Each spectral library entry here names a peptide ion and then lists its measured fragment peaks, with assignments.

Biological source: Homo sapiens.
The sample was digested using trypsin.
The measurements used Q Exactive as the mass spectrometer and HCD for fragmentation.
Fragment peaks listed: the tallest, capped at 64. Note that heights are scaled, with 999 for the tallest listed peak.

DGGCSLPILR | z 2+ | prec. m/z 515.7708
72.082 540
74.061 41
76.022 88
84.045 202
84.082 199
85.011 44
86.097 999 imm. L/I
88.040 164 a1
89.060 375
97.424 129
101.071 101
102.055 152
110.071 374
112.087 41 imm. R-NH3
115.087 103
116.983 89
120.081 448
127.050 82
129.102 301
130.050 183
130.065 159
130.086 88
132.101 70
133.043 164
133.086 193
136.076 472
143.118 130
145.060 236 a2
147.076 130
147.113 83
155.081 46
157.134 103
159.092 243
161.038 80
169.134 156
171.112 102
171.149 45
173.055 423 b2
173.128 106
175.119 475 y1
183.149 115
185.055 92
187.108 124
197.128 167
211.144 118
212.066 45 b3-H2O
215.139 356
223.155 95
230.076 326 b3
233.128 254
251.151 76
271.175 99 y2-NH3
272.173 124
276.101 79
283.144 87
288.202 102 y2
319.161 92
402.109 41 b5-H2O
481.312 132 y4-NH3
498.338 971 y4
611.425 155 y5
698.455 322 y6
801.463 100 y7
858.493 75 y8
ID confidence: 0.99

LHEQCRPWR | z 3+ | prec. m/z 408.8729
86.097 301 imm. L/I
95.061 36
102.055 46 imm. E
110.072 999 imm. H
110.078 16
112.087 101 imm. R-NH3
115.087 54
116.071 40
129.066 76
130.065 31
136.077 22
138.066 44
150.066 26
157.109 16 y1-H2O
158.092 57 y1-NH3
166.061 151
167.093 82
175.119 328 y1
178.061 53
178.134 93
195.088 160
223.155 97 a2
229.630 23 y3++
234.123 99
239.113 59 internal HE-CO
240.097 73
243.091 28
249.097 30 internal HE-H2O
251.150 171 b2
253.093 15
267.109 105 internal HE
272.172 76
284.139 34 internal PW
308.170 17
344.169 30 y2-NH3
351.497 17
359.177 33
359.505 15
361.198 35 y2
371.178 476 y8+++
377.154 33
389.705 25
397.529 15
405.694 33
414.209 28
414.700 43 y6-NH3++
423.213 159 y6++
441.223 47 y3-NH3
458.250 267 y3
465.155 14
478.217 16
478.728 90 y7-H2O++
487.734 557 y7++
499.206 30
506.276 60
547.748 37 y8-NH3++
556.265 145 y8++
597.333 17
619.361 119
700.337 61 y5-NH3
772.354 38
800.344 31
818.363 16
828.396 15 y6-NH3
ID confidence: 0.99

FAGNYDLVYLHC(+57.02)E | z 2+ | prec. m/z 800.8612
120.081 999 imm. F
126.055 53
127.050 35
129.066 31 internal AG
129.102 86
130.086 44
133.043 42 imm. C(cam)
136.076 250 imm. Y
138.055 72
143.118 37
147.076 48
147.112 57
155.081 36
155.093 40
171.076 37
171.112 43
172.071 74 internal GN
175.119 58
177.102 34
191.118 369 a2
204.086 54
217.099 49
219.112 260 b2
223.155 36 internal LH-CO
227.102 37
228.134 34
229.118 40 internal DL
234.123 31
243.109 66 internal AGN
244.129 172
245.076 54
250.118 37 internal NY-CO
251.150 139 internal LH
263.139 42 internal VY
276.133 68 b3
278.113 36 internal NY
290.081 50 y2-H2O
290.114 49
298.096 166 internal HC(+57.02)
308.090 230 y2
328.186 89 internal DLV
335.134 38 internal GNY
345.155 100
361.148 39
376.224 33 internal LVY
390.178 46 b4
392.182 35 internal YDL
411.180 34 internal LHC(+57.02)
414.213 153 internal YLH
433.134 45
445.149 530 y3
491.249 46 internal YDLV
508.218 58
513.283 40 internal VYLH
558.235 112 y4
607.289 38
612.313 45
721.298 169 y5
809.470 37
820.367 88 y6
933.451 38 y7
1008.472 45
1027.577 40
1048.481 39 y8
ID confidence: 0.99

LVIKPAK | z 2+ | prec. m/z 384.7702
55.055 22
56.050 18
60.045 17
68.616 17
70.066 235 imm. P
72.082 450 imm. V
74.061 19
84.045 40
84.081 157 imm. K-NH3
86.097 999 imm. L/I
102.055 34
110.072 120
112.087 35
115.086 19
116.071 14
120.081 59
129.066 43
129.102 278 y1-H2O
130.086 75 y1-NH3
133.043 16
136.076 28
141.102 20 internal PA-CO
147.113 147 y1
156.076 28
156.592 14
158.092 25
169.097 51 internal PA
173.128 29
175.119 207
183.149 15
185.165 470 a2
187.107 30
197.128 84
200.139 17 y2-H2O
213.135 14
213.159 104 b2
215.139 149
218.150 49 y2
242.185 31 internal IK
243.133 23
244.165 27
251.150 25
252.146 17
253.072 29
255.144 15
272.171 61
278.694 14 y5++
281.070 49
295.149 22
297.191 69 y3-H2O
312.177 82
315.202 544 y3
319.708 25
325.185 24
328.227 18 y6++
341.217 23
375.225 20
379.208 14
425.259 96
428.139 21
443.296 68 y4
524.330 101
556.383 85 y5
655.456 23
ID confidence: 0.99

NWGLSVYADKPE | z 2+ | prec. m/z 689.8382
101.071 225
102.055 167 imm. E
110.072 595
120.081 442
126.055 270
129.066 150
129.102 999
130.065 495
130.086 199
133.043 231
136.076 507 imm. Y
138.055 493
142.061 213
143.118 364
147.112 275
155.081 116
157.133 301
159.091 681 imm. W
168.065 198
169.076 122
169.097 121
169.133 261
171.112 324
173.128 198
175.119 482
183.150 125
185.128 319
186.076 105
187.087 107
187.107 196
197.128 169
199.107 134
201.123 135
204.086 321
210.025 457
226.118 264
227.101 161 y2-H2O
228.134 103
235.109 108
239.081 113
240.134 187 internal GLS-H2O
242.149 190
244.129 463
245.113 821 y2
253.094 166
256.108 175
258.144 283 internal GLS
272.172 604
273.134 783 a2
284.101 266 b2-NH3
297.155 107
301.129 663 b2
315.165 150 internal ADK
339.202 111
350.133 314 internal YAD
350.171 112 internal SVY
358.149 428 b3
373.207 194 y3
426.675 109
460.217 101
478.228 121 internal YADK
559.272 125 y5
722.333 174 y6
1006.502 112
ID confidence: 0.99